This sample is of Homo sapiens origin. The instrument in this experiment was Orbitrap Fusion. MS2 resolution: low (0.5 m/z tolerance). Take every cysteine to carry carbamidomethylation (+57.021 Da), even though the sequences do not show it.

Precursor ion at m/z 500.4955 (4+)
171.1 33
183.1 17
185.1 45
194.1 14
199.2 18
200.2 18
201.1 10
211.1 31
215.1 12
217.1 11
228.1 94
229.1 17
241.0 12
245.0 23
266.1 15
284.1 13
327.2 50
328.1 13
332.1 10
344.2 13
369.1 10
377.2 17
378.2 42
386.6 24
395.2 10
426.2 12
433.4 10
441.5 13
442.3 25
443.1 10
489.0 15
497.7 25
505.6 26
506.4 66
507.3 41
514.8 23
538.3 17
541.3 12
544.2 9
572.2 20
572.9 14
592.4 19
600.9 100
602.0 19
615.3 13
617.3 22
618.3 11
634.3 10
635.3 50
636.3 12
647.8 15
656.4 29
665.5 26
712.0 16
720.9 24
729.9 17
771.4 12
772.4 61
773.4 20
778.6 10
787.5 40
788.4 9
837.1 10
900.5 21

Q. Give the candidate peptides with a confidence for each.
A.
1. VQVVDEEGDQQHQEGK[Label:13C(6)15N(2)]R[Label:13C(6)15N(4)] (confidence 99%)

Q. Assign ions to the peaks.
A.
185.1	y1
200.2	a2
211.1	b2-17
228.1	b2
327.2	b3
378.2	y3
426.2	b4
507.3	y4
514.8	y8^2+
541.3	b5
572.2	y9^2+
600.9	y10^2+
617.3	y5-18
618.3	y5-18 13C
635.3	y5
636.3	y5 13C
665.5	y11^2+
729.9	y12^2+
772.4	y6
773.4	y6 13C
787.5	y13^2+
837.1	y14^2+
900.5	y7